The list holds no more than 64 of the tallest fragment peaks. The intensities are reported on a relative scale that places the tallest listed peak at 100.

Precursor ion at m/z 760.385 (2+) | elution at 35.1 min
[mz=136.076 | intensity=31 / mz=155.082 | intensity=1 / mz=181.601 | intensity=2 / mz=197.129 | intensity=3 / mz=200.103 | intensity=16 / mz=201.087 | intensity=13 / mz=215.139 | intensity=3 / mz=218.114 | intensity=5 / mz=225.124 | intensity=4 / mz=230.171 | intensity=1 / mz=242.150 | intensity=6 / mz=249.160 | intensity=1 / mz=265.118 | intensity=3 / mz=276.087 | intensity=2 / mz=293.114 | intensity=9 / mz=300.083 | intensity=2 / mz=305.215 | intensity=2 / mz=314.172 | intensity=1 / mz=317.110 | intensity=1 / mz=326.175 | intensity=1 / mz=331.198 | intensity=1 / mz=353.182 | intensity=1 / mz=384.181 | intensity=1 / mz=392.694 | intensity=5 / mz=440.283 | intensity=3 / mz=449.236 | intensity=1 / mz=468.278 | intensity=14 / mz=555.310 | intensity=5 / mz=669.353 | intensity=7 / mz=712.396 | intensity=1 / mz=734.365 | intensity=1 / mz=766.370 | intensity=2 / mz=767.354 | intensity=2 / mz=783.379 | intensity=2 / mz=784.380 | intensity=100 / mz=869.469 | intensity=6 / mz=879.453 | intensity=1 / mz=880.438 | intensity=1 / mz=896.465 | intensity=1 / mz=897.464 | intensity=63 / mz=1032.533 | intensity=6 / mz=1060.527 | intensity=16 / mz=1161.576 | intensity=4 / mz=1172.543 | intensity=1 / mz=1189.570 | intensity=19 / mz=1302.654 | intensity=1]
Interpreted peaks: 218.114 y2 | 331.198 y3 | 468.278 b1 | 555.310 b2 | 669.353 b3 | 784.380 b4 | 897.464 b5 | 1060.527 b6 | 1189.570 b7 | 1302.654 b8 | 200.103 y2-H2O | 201.087 y2-NH3 | 314.172 y3-NH3 | 766.370 b4-H2O | 767.354 b4-NH3 | 879.453 b5-H2O | 880.438 b5-NH3 | 1172.543 b7-NH3 | 440.283 a1 | 869.469 a5 | 1032.533 a6 | 1161.576 a7 | 242.150 int(LQ) | 265.118 int(YE-CO) | 293.114 int(YE) | 317.110 int(SND) | 136.076 imm. Y | 305.215 intact tag
Proposed peptide: [+304.2071]-YSNDLYELQA (secure)
PTMs: a TMTpro tag on the N-terminus
Chemical formula: C62[13C]7H103N13[15N]2O23
Measured neutral mass: 1518.755 Da

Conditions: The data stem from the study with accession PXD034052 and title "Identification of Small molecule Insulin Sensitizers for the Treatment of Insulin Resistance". The sample was taken from Mus musculus. Experimental condition: multiplex: pooled TMTpro-16plex channels of mixed experimental conditions. Digestion was done with trypsin. The instrument in this experiment was Orbitrap Eclipse; ions were fragmented by HCD.